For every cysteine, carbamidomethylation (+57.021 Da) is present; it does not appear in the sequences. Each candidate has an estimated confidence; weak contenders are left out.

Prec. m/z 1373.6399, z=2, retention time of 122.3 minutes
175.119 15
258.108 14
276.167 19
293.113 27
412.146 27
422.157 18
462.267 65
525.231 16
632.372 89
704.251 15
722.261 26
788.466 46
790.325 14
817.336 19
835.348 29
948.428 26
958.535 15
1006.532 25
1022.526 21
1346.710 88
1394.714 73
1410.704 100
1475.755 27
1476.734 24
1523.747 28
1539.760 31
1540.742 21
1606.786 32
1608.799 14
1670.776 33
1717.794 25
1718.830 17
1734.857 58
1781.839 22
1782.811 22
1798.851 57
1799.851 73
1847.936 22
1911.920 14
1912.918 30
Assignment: YEEQGDLIQMEPYQSM(ox)GVGISVTR
Chance of being right: 60%
Competing matches: YEEQGDLIQM(ox)EPYQSMGVGISVTR (prob. 40%)
From protein: Uncharacterized protein (Bd2005, Q6MLK3) | Measured neutral mass: 2745.265 Da
Ion assignments for the first candidate:
175.119  y1+
276.167  y2+
462.267  y4+
632.372  y6+
788.466  y8+
1022.526  y10+
1410.704  y13+
1539.760  y14+
1670.776  y15+
1798.851  y16+
1911.920  y17+
293.113  b2+
422.157  b3+
722.261  b6+
835.348  b7+
948.428  b8+
958.535  y10-CH4SO+
1346.710  y13-CH4SO+
1475.755  y14-CH4SO+
1606.786  y15-CH4SO+
1734.857  y16-CH4SO+
1781.839  y16-NH3+
1847.936  y17-CH4SO+
704.251  b6-H2O+
817.336  b7-H2O+
258.108  internal-EQ
1799.851  y16+ iso1
1912.918  y17+ iso1

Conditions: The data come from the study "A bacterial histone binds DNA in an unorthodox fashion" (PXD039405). Sample conditions: organism: Bdellovibrio bacteriovorus; material: cells; extract: whole cell extract; method: Q Exactive, HCD, 120 min gradient. The peptides come from proteins digested with trypsin. The experiment used HCD for fragmentation.